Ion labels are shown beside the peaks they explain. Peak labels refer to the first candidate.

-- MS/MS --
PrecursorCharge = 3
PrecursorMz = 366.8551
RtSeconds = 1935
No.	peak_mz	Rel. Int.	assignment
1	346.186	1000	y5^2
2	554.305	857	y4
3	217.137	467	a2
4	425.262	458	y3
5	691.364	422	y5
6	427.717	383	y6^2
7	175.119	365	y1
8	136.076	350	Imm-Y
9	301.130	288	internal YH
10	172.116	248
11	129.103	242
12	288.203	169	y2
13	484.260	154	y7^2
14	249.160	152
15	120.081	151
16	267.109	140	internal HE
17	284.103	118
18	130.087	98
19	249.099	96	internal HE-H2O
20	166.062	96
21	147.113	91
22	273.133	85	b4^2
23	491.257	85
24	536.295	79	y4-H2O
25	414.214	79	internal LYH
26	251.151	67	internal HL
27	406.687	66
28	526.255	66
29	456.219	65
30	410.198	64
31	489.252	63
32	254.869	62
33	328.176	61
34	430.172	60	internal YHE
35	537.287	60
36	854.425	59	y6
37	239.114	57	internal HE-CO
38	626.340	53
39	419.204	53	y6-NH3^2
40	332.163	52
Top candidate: MLYHEHLR (prob. 0.99)
Modifications: none | Elemental formula: C49H75N15O12S | Monoisotopic mass: 1097.5440 Da | Error: -0.5 ppm | Cleavages seen: 7 of 7 | Organism: Homo sapiens | Neutral mass: 1097.543 Da

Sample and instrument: The origin of the sample is Homo sapiens. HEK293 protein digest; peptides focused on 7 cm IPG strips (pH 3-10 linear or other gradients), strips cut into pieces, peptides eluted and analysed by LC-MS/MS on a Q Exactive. Experimental condition: run type: fraction series; strain: HEK293; material: cells; dose: 250 µg peptide; fraction: 06. Fragmented by HCD.